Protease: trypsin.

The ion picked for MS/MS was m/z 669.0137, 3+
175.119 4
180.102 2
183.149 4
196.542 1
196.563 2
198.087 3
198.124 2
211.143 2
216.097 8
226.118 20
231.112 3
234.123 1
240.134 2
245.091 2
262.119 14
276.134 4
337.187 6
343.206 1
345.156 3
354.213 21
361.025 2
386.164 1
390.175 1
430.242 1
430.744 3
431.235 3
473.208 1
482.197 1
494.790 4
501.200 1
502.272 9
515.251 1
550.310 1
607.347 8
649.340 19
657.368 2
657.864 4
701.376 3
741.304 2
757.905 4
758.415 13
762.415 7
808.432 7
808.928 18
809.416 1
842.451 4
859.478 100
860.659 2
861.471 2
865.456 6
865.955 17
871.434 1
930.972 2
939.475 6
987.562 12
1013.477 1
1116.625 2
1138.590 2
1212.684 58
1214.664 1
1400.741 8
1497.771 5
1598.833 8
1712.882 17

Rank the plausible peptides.
GAFNTNSTPQKPLFAQQR (confident, 99%)

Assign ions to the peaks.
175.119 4 y1
180.102 2 unknown
183.149 4 internal PL-CO
196.542 1 unknown
196.563 2 unknown
198.087 3 internal NT-H2O
198.124 2 internal PQ-CO
211.143 2 internal PL
216.097 8 internal NT
226.118 20 internal PQ
231.112 3 unknown
234.123 1 internal FN-CO
240.134 2 unknown
245.091 2 unknown
262.119 14 internal FN
276.134 4 b3
337.187 6 unknown
343.206 1 unknown
345.156 3 unknown
354.213 21 internal PQK
361.025 2 unknown
386.164 1 unknown
390.175 1 b4
430.242 1 y7²⁺
430.744 3 unknown
431.235 3 y3
473.208 1 unknown
482.197 1 unknown
494.790 4 unknown
501.200 1 unknown
502.272 9 y4
515.251 1 unknown
550.310 1 unknown
607.347 8 unknown
649.340 19 y5
657.368 2 y11²⁺
657.864 4 unknown
701.376 3 unknown
741.304 2 unknown
757.905 4 y13²⁺
758.415 13 unknown
762.415 7 unknown
808.432 7 y14²⁺
808.928 18 unknown
809.416 1 unknown
842.451 4 y7-NH3
859.478 100 y7
860.659 2 unknown
861.471 2 unknown
865.456 6 y15²⁺
865.955 17 unknown
871.434 1 unknown
930.972 2 unknown
939.475 6 unknown
987.562 12 unknown
1013.477 1 unknown
1116.625 2 unknown
1138.590 2 unknown
1212.684 58 y10
1214.664 1 unknown
1400.741 8 unknown
1497.771 5 y13-NH3
1598.833 8 y14-NH3
1712.882 17 y15-NH3

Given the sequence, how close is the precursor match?
Theoretical m/z = 669.0132, thus error = +0.8 ppm.